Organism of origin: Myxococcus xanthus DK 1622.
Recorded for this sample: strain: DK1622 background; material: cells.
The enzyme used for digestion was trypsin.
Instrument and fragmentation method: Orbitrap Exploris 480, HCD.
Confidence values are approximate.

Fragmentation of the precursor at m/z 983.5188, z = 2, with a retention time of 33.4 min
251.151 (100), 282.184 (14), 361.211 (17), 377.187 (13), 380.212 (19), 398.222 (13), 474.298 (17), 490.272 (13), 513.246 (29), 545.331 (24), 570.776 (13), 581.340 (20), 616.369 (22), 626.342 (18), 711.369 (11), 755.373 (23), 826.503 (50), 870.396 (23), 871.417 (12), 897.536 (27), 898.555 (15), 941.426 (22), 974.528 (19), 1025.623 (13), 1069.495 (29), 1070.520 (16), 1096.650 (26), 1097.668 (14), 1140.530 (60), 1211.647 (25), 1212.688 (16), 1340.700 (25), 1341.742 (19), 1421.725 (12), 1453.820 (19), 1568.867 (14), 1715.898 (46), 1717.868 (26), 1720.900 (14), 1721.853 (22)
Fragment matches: 251.151 -> b2 | 282.184 -> int(API) | 361.211 -> y3 | 380.212 -> b3-H2O | 398.222 -> b3 | 474.298 -> y4 | 513.246 -> b4 | 545.331 -> y5 | 570.776 -> b10^2+ | 616.369 -> y6 | 711.369 -> b13^2+ | 755.373 -> b6 | 826.503 -> y8 | 870.396 -> b7 | 897.536 -> y9 | 941.426 -> b8 | 974.528 -> p-H2O^2+ | 1069.495 -> b9 | 1096.650 -> y11 | 1140.530 -> b10 | 1211.647 -> y12 | 1340.700 -> y13 | 1421.725 -> b13 | 1715.898 -> y16
Best candidate: HLFDLEDAQAPIAALDVK, 99%
Mods: none
Share of listed intensity explained: 72%
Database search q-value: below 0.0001
Protein match: Serine/threonine protein kinase (MXAN_4479, Q1D3X5)
Location: 252-269
Precursor neutral mass: 1965.023 Da
Order taken from the database: H1-L2, P11-I12, D16-K18